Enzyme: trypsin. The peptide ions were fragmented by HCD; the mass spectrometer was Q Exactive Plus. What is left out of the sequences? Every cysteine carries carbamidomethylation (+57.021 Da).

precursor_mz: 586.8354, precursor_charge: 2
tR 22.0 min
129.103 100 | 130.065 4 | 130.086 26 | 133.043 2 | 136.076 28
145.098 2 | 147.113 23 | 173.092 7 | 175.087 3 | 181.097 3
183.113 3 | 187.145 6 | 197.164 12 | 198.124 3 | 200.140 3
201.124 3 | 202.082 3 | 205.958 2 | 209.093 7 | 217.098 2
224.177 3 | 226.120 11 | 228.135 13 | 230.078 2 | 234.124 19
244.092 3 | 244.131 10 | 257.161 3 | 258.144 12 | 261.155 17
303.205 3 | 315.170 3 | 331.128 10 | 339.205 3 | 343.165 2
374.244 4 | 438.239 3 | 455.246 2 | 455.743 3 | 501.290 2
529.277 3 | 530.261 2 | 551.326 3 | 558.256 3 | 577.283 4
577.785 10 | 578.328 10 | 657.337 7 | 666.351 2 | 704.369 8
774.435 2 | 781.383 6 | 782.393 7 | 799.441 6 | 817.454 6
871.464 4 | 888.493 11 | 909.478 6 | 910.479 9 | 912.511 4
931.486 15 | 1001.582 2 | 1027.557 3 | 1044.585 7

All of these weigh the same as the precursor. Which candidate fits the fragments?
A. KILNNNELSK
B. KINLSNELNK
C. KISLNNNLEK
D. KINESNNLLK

The answer is B. Totals of matched b and y ions: 4 for A, 9 for B, 3 for C and 4 for D.

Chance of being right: 99%
Peak labels: 129.103 is y1-H2O, 130.086 is y1-NH3, 147.113 is y1, 224.177 is b2-H2O, 244.131 is y2-NH3, 261.155 is y2, 315.170 is int. NLS, 331.128 is int. SNE, 339.205 is b3-NH3, 374.244 is y3, 578.328 is parent-NH3++, 704.369 is y6, 782.393 is b7-NH3, 799.441 is b7, 817.454 is y7, 912.511 is b8, 931.486 is y8, 1027.557 is y9-NH3, 1044.585 is y9
Likely also present: NFKDDIYQK (2+), giving 438.239 is y3, 551.326 is y4, 666.351 is y5, 781.383 is y6, 909.478 is y7